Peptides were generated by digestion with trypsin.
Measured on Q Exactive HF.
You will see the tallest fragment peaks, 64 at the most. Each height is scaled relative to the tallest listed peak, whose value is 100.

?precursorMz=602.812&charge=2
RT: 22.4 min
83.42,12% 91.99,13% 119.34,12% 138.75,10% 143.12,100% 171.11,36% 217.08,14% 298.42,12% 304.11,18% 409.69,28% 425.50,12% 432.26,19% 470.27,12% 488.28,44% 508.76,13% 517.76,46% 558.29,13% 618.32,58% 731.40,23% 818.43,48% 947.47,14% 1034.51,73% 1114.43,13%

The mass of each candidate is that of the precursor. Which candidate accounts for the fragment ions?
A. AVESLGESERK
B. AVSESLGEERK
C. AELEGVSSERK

The peptide is AVSESLGEERK (B). Matched fragment ions of the b and y series: 5 for A, 8 for B and 1 for C.

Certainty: 99%
Interpreted peaks: {"a2": 143.12, "b2": 171.11, "internal SE": 217.08, "internal SES": 304.11, "y3": 432.26, "y9-H2O(2+)": 508.76, "y9(2+)": 517.76, "y10-H2O(2+)": 558.29, "y5": 618.32, "y6": 731.40, "y7": 818.43, "y8": 947.47, "y9": 1034.51}